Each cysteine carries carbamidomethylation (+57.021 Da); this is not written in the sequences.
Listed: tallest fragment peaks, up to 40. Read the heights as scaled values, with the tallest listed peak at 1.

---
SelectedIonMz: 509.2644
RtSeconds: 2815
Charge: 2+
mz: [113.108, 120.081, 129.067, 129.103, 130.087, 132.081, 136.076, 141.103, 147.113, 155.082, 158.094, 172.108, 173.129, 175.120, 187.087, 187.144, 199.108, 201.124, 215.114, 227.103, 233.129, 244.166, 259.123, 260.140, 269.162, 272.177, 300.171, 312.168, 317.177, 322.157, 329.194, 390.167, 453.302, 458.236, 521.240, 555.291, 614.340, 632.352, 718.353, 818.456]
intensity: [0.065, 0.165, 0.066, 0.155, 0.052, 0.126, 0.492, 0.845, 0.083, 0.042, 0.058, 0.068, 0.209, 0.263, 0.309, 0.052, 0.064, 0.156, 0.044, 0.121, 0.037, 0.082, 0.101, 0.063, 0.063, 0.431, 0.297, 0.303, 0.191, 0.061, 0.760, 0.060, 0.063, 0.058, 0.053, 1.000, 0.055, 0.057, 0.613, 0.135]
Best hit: LWYPEPGR
Confidence: confident
Theoretical neutral mass: 1016.5080 Da | Mass error: +6.2 ppm | Intensity explained: 58% | Cleavages seen: 5 of 7 | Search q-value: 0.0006 | Observed mass: 1016.514 Da | Order not shown by the fragments: L1-W2, P6-G7
Interpreted peaks: 175.120 -> y_1; 329.194 -> y_3; 458.236 -> y_4; 555.291 -> y_5; 718.353 -> y_6; 300.171 -> b_2; 158.094 -> y_1-NH3; 215.114 -> y_2-NH3; 312.168 -> y_3-NH3; 272.177 -> a_2; 155.082 -> PG internal; 199.108 -> PE-CO internal; 227.103 -> PE internal; 390.167 -> YPE internal; 136.076 -> Y immonium

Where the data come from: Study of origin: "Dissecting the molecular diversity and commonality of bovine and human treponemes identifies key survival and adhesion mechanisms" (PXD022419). The enzyme used for digestion was trypsin. The instrument in this experiment was Q Exactive.